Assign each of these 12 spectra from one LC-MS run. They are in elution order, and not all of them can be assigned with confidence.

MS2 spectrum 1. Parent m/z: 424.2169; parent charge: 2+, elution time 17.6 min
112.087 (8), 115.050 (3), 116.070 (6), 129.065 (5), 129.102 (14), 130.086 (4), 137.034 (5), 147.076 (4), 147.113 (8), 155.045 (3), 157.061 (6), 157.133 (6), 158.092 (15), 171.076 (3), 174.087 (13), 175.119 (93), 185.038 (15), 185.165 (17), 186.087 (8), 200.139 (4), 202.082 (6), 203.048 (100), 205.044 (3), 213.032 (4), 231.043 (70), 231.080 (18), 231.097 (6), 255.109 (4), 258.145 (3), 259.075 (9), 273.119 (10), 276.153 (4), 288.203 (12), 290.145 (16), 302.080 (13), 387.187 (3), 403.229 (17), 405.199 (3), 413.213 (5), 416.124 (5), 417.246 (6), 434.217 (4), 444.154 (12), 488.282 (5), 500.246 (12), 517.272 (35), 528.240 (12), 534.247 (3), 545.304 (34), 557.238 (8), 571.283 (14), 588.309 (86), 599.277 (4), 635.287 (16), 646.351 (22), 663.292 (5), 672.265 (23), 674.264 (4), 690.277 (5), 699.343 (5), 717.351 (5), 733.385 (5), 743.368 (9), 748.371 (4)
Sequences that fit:
  NSTGAELR 0.95
Mass error: -0.4 ppm
Matched intensity: 25%
Observed mass: 846.419 Da
Annotation: y_1 +R at 175.119 | y_2 +L at 288.203 | y_3 +E at 417.246 | y_4 +A at 488.282 | y_5 +G at 545.304 | y_6 +T at 646.351 | y_7 +S at 733.385 | b_2 +NS at 202.082 | y_1-NH3 at 158.092 | a_2 at 174.087 | immonium R-NH3 at 112.087

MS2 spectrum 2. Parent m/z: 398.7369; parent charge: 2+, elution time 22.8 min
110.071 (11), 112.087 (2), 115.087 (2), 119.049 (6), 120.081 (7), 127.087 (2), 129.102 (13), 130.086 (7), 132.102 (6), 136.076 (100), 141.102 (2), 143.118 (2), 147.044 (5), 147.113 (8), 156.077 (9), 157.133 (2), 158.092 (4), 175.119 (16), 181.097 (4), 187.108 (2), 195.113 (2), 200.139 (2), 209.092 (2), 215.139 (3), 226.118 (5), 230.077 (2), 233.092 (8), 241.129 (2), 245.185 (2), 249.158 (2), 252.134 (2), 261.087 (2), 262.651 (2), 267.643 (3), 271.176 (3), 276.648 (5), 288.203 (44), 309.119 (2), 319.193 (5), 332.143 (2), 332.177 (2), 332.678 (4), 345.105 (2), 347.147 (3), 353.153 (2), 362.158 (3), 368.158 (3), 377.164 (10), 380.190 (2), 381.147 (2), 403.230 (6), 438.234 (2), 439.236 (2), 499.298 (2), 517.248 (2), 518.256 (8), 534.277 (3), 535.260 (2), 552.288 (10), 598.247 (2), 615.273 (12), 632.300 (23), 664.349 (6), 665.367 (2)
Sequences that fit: unassigned
Observed mass: 795.459 Da

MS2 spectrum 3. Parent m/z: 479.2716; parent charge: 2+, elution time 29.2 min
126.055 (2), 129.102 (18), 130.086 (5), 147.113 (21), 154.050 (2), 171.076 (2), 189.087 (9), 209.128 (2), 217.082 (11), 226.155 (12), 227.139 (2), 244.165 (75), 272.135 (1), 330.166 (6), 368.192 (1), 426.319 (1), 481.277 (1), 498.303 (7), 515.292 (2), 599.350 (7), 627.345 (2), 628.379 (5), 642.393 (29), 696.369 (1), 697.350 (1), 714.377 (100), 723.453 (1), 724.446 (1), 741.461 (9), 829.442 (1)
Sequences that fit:
  SELIRDPK 0.99
Mass error: -0.5 ppm
Matched intensity: 87%
Observed mass: 956.529 Da
Annotation: y_1 +K at 147.113 | y_2 +P at 244.165 | y_4 +RD at 515.292 | y_5 +I at 628.379 | y_6 +L at 741.461 | b_2 +SE at 217.082 | b_3 +L at 330.166 | b_5 +IR at 599.350 | b_6 +D at 714.377 | y_1-H2O at 129.102 | y_1-NH3 at 130.086 | y_2-H2O at 226.155 | y_2-NH3 at 227.139 | y_6-H2O at 723.453 | b_6-H2O at 696.369 | b_6-NH3 at 697.350 | a_2 at 189.087 | int(RD) at 272.135 | int(LIRD) at 498.303

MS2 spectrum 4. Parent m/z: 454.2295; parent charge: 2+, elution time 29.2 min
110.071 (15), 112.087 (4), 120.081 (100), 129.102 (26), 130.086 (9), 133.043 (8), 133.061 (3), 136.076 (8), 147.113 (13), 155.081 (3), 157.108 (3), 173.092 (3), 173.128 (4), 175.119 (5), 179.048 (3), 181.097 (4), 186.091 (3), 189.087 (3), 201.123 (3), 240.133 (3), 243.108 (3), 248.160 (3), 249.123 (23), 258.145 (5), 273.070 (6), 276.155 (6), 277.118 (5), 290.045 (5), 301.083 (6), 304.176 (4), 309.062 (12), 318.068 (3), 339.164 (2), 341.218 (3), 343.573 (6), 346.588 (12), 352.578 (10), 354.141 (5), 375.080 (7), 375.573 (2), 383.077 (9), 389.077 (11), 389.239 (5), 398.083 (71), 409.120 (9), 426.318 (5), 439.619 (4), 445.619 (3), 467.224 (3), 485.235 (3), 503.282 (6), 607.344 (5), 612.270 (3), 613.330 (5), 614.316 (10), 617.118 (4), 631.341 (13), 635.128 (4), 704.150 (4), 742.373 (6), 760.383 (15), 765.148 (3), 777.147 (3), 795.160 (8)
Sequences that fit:
  FEQNLEK 0.99
Mass error: -0.3 ppm
Matched intensity: 44%
Observed mass: 906.444 Da
Annotation: y_1 +K at 147.113 | y_2 +E at 276.155 | y_3 +L at 389.239 | y_4 +N at 503.282 | y_5 +Q at 631.341 | y_6 +E at 760.383 | b_2 +FE at 277.118 | y_1-H2O at 129.102 | y_1-NH3 at 130.086 | y_2-H2O at 258.145 | y_5-H2O at 613.330 | y_5-NH3 at 614.316 | y_6-H2O at 742.373 | a_2 at 249.123 | int(EQNL) at 485.235 | immonium F at 120.081

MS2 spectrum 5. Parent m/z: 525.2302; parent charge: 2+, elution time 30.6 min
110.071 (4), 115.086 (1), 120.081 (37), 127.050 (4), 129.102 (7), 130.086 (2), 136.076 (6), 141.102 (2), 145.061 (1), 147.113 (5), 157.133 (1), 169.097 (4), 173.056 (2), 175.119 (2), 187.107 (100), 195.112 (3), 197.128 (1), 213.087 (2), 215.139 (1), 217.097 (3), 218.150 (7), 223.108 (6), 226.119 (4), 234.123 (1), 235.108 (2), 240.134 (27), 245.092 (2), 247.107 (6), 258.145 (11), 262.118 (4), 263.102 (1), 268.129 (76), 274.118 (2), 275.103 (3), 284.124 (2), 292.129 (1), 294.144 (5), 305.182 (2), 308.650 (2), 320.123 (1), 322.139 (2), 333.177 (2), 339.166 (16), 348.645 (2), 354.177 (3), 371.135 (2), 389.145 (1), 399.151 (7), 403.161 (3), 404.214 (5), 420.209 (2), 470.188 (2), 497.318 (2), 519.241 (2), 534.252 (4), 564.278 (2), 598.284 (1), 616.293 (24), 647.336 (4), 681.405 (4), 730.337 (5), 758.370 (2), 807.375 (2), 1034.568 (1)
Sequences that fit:
  GDFNPDADAK 0.99
Mass error: -0.3 ppm
Matched intensity: 25%
Observed mass: 1048.446 Da
Annotation: y_1 +K at 147.113 | y_2 +A at 218.150 | y_3 +D at 333.177 | y_4 +A at 404.214 | y_5 +D at 519.241 | y_6 +P at 616.293 | y_6++ at 308.650 | y_7 +N at 730.337 | b_2 +GD at 173.056 | b_3 +F at 320.123 | y_1-H2O at 129.102 | y_1-NH3 at 130.086 | y_6-H2O at 598.284 | a_2 at 145.061 | a_3 at 292.129 | int(PDA) at 284.124 | int(PDAD) at 399.151 | int(PDADA) at 470.188 | immonium F at 120.081

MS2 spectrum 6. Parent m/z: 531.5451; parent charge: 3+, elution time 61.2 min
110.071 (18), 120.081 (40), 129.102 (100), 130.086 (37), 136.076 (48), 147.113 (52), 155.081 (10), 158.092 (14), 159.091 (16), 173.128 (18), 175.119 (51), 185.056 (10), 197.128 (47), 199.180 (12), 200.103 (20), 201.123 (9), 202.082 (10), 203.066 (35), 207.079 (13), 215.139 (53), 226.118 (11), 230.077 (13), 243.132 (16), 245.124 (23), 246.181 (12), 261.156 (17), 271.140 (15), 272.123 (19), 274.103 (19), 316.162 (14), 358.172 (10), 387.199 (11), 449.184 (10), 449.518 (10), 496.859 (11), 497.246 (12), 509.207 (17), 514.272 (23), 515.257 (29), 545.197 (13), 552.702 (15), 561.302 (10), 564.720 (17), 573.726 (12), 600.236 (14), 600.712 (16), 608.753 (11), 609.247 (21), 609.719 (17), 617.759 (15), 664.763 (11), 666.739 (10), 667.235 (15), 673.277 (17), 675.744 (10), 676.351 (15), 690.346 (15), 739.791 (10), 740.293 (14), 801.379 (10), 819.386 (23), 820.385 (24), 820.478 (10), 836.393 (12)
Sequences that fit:
  NDEAEYVC(+57.02)IAENK and a calcium ion in place of two protons (+37.947 Da), position not fixed by the fragments 0.40
  something unlisted 0.60
Observed mass: 1591.613 Da
Annotation: y_1 +K at 147.113 | y_2 +N at 261.156 | y_10++ at 617.759 | y_12++ +DE at 739.791 | b_2 +ND at 230.077 | y_1-H2O at 129.102 | y_1-NH3 at 130.086 | y_8-NH3++ at 509.207 | y_9-NH3++ at 573.726 | y_10-H2O++ at 608.753 | y_10-NH3++ at 609.247 | y_11-H2O++ at 673.277 | a_2 at 202.082 | immonium Y at 136.076 | y_12++ isotope at 740.293

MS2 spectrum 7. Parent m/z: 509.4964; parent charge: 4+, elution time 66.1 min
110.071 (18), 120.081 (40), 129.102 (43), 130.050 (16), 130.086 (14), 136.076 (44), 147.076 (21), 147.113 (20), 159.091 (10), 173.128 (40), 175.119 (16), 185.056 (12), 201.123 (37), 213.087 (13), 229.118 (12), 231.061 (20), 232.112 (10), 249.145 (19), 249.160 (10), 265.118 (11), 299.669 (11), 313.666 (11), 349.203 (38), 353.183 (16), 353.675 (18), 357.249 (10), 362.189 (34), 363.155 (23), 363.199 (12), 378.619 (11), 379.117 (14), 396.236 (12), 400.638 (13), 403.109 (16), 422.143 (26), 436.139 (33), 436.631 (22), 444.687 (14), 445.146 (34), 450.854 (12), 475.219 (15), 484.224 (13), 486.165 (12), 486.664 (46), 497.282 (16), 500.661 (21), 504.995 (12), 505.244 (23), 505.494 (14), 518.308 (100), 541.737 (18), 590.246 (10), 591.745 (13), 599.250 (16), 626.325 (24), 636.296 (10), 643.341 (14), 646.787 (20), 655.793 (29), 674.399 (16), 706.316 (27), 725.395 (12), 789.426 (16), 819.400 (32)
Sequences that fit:
  RKPDEVLDDEDIGSAPLK plus a calcium ion in place of two protons (+37.947 Da), site not determined 0.90
Observed mass: 2033.956 Da
Annotation: y_1 +K at 147.113 | y_3 +PL at 357.249 | y_9++ at 484.224 | y_10++ +D at 541.737 | y_11++ +D at 599.250 | y_12++ +L at 655.793 | b_4 at 497.282 | b_4++ at 249.145 | b_5 +E at 626.325 | b_5++ at 313.666 | b_6 +V at 725.395 | b_6++ at 363.199 | b_11+++ at 450.854 | y_1-H2O at 129.102 | y_1-NH3 at 130.086 | y_5-H2O++ at 249.160 | y_9-H2O++ at 475.219 | y_11-H2O++ at 590.246 | y_12-H2O++ at 646.787 | prec-H2O++++ at 504.995 | prec-NH3++++ at 505.244 | prec-NH3++++ isotope at 505.494

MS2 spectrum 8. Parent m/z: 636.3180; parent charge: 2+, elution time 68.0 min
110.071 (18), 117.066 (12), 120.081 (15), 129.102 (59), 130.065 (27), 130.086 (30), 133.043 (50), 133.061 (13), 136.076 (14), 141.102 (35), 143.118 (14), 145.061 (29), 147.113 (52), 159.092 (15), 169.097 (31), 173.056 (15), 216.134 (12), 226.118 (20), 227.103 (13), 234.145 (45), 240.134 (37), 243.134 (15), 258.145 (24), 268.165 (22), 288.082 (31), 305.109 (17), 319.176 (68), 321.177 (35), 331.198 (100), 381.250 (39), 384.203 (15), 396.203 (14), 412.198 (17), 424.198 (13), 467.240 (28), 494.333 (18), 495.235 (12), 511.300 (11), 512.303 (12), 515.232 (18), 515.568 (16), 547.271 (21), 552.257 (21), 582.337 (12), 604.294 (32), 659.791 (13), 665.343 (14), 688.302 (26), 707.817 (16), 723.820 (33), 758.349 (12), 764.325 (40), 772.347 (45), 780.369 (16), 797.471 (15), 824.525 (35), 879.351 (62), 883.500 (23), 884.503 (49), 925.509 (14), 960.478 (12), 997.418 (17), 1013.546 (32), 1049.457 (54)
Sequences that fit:
  DGDC(+57.02)PAVLIPSK 0.99
Mass error: -1.0 ppm
Matched intensity: 32%
Observed mass: 1270.621 Da
Annotation: y_1 +K at 147.113 | y_2 +S at 234.145 | y_3 +P at 331.198 | y_8 at 824.525 | b_2 +DG at 173.056 | b_3 +D at 288.082 | y_1-H2O at 129.102 | y_1-NH3 at 130.086 | y_2-H2O at 216.134 | a_2 at 145.061 | int(PAV) at 268.165 | int(PAVL) at 381.250 | int(PAVLI) at 494.333 | immonium C(cam) at 133.043

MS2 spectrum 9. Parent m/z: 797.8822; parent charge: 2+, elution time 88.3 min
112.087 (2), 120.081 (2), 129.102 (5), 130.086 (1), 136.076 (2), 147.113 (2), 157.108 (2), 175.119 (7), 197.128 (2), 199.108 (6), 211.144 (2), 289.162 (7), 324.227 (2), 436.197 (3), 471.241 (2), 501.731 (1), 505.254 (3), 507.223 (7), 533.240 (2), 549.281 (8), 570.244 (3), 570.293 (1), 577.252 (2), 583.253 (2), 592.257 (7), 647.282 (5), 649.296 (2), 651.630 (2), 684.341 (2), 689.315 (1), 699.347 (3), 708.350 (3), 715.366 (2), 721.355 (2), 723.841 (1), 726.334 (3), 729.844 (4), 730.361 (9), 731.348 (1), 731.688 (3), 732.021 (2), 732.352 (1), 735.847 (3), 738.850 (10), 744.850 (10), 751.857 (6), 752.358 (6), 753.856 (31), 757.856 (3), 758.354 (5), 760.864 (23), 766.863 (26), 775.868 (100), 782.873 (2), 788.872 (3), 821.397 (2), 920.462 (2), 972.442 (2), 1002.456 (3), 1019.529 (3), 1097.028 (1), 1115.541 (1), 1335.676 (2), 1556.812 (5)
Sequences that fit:
  VPTPNVSVVDLTC(+57.02)R with a calcium ion in place of two protons (+37.947 Da); the site is not settled 0.40
  something unlisted 0.60
Observed mass: 1593.750 Da
Annotation: y_1 +R at 175.119 | y_3 +TC(+57.02) at 436.197 | y_4 +L at 549.281 | y_11++ at 649.296 | b_2 +VP at 197.128 | y_1-H2O at 157.108 | y_10-NH3++ at 592.257 | prec-H2O++ at 788.872 | immonium R-NH3 at 112.087

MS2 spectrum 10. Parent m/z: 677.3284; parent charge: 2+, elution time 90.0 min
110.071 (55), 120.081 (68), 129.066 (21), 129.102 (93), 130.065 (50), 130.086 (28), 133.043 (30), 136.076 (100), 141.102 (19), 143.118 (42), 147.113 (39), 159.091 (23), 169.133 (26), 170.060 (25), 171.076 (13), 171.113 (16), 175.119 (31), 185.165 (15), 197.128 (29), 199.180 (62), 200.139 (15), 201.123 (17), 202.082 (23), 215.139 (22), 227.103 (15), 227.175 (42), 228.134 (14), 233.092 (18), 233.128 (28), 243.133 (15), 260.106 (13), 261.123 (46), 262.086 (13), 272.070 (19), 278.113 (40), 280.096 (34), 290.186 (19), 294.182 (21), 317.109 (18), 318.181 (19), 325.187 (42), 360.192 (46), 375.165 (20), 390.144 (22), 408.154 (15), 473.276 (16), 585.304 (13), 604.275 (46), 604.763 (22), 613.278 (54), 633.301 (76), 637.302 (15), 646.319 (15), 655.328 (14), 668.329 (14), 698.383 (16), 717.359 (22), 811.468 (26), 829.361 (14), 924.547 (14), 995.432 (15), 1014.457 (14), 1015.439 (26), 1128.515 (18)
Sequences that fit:
  YNPYVLPVQC(+57.02)T 0.99
Mass error: -0.9 ppm
Matched intensity: 21%
Observed mass: 1352.642 Da
Annotation: y_2 +C(+57.02)T at 280.096 | y_3 +Q at 408.154 | y_5 +PV at 604.275 | y_6 +L at 717.359 | b_2 +YN at 278.113 | b_3 +P at 375.165 | b_5 +YV at 637.302 | y_2-H2O at 262.086 | y_3-H2O at 390.144 | b_2-H2O at 260.106 | prec-H2O++ at 668.329 | immonium C(cam) at 133.043 | immonium Y at 136.076

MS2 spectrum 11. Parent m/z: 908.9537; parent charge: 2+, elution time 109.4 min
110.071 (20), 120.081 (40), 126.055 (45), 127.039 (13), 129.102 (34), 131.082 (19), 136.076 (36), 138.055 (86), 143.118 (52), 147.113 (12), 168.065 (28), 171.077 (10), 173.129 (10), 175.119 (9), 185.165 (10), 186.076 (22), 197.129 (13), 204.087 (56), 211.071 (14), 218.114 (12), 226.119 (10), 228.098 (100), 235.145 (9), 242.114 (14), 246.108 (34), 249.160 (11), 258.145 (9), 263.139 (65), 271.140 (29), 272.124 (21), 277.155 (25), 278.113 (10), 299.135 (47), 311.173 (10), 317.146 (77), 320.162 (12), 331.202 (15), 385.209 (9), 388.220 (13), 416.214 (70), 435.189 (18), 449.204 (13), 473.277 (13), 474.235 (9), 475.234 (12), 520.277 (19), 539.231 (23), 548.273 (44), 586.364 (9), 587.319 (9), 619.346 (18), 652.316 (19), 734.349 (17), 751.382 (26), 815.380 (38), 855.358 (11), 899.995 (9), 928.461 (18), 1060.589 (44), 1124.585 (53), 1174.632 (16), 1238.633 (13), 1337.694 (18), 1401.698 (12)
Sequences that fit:
  (+57.02)-TSAVYNPVIYIMM(+15.99)NK 0.40
  (+57.02)-TSAVYNPVIYIM(+15.99)MNK 0.35
  something unlisted 0.25
Observed mass: 1815.893 Da
Annotation under the best match: y_1 +K at 147.113 | y_4 +MM(+15.99)N at 539.231 | y_5 +I at 652.316 | y_6 +Y at 815.380 | y_7 +I at 928.461 | y_9 +PV at 1124.585 | y_10 +N at 1238.633 | y_11 +Y at 1401.698 | b_2 +(+57.02)-TS at 246.108 | b_3 +A at 317.146 | b_4 +V at 416.214 | y_1-H2O at 129.102 | y_4-CH4SO at 475.234 | y_6-CH4SO at 751.382 | y_9-CH4SO at 1060.589 | y_10-CH4SO at 1174.632 | y_11-CH4SO at 1337.694 | b_2-H2O at 228.098 | b_3-H2O at 299.135 | a_1 at 131.082 | a_2 at 218.114 | a_4 at 388.220 | int(SAV) at 258.145 | int(NPV) at 311.173 | int(PVIY) at 473.277 | int(VYNP) at 474.235 | int(PVIYI) at 586.364 | immonium Y at 136.076

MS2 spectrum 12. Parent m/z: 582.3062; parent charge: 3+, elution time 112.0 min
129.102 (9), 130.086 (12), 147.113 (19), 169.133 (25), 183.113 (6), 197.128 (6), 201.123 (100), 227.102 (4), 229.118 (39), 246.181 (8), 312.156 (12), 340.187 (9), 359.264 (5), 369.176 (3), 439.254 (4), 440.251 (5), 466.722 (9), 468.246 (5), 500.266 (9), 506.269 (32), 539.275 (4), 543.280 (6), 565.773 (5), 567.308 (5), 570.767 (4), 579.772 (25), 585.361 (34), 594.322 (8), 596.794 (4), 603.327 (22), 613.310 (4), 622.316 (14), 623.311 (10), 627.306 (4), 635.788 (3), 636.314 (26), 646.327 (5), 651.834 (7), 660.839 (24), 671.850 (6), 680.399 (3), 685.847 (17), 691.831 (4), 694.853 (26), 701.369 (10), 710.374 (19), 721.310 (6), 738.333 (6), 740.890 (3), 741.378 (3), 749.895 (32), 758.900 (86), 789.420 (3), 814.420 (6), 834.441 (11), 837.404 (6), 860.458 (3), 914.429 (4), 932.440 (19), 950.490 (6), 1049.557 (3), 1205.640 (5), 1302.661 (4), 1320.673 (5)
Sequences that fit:
  VEPVDGVVLVDPELVK plus a calcium ion in place of two protons (+37.947 Da), site not determined 0.90
Observed mass: 1743.897 Da
Annotation: y_1 +K at 147.113 | y_2 +V at 246.181 | y_3 +L at 359.264 | y_5 +PE at 585.361 | y_6 +D(+37.95) at 738.333 | y_7 +V at 837.404 | y_8 +L at 950.490 | y_9 +V at 1049.557 | y_11 +GV at 1205.640 | y_11++ at 603.327 | y_12 +D at 1320.673 | y_12++ at 660.839 | y_13++ +V at 710.374 | y_14++ +P at 758.900 | y_14+++ at 506.269 | b_2 +VE at 229.118 | y_1-H2O at 129.102 | y_1-NH3 at 130.086 | y_6-NH3 at 721.310 | y_11-H2O++ at 594.322 | y_12-H2O at 1302.661 | y_12-H2O++ at 651.834 | y_13-H2O++ at 701.369 | y_14-H2O++ at 749.895 | y_15-H2O++ at 814.420 | a_2 at 201.123 | int(PV-CO) at 169.133 | int(PV) at 197.128 | int(EP) at 227.102 | int(PVD) at 312.156 | int(PEL) at 340.187 | int(PVDG) at 369.176 | int(PELV) at 439.254 | int(PVDGV) at 468.246

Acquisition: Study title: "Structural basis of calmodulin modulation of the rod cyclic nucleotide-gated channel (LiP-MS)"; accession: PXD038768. Material from Bos taurus was analysed. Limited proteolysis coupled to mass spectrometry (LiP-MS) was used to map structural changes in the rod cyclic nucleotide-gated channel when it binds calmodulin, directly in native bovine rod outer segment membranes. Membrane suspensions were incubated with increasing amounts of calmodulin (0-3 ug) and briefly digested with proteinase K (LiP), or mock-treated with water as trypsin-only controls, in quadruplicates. Proteolytic enzyme: trypsin. Spectra were recorded on Orbitrap Exploris 480 using HCD fragmentation.